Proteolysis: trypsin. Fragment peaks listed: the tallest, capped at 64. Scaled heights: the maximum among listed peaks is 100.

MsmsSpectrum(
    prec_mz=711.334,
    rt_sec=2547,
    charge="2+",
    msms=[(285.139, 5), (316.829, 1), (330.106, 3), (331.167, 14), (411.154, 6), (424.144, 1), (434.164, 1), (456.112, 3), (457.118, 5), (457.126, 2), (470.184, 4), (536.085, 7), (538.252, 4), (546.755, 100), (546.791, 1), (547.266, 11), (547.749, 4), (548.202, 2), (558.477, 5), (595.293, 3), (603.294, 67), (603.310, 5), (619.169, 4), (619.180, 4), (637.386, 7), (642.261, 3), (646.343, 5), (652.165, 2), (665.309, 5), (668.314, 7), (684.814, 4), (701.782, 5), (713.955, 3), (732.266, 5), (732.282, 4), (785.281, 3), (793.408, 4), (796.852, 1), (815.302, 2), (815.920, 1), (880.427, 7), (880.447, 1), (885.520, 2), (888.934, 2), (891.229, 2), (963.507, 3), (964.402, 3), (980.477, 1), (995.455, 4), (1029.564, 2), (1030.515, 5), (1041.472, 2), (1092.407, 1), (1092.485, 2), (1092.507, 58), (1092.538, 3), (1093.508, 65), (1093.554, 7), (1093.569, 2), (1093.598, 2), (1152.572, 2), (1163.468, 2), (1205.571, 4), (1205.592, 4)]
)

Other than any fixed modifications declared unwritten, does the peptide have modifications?
Yes, the peptide is modified: phosphorylation on Y6.

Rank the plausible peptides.
SELPDY(ph)YLTIK [99%]

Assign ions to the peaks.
[(880.43, "y6"), (995.46, "y7"), (1092.51, "y8"), (546.76, "y8(2+)"), (1205.59, "y9"), (603.29, "y9(2+)"), (785.28, "b6"), (619.18, "internal-PDY(ph)Y"), (732.27, "internal-PDY(ph)YL"), (1093.51, "y8+i")]

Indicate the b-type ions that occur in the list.
b6.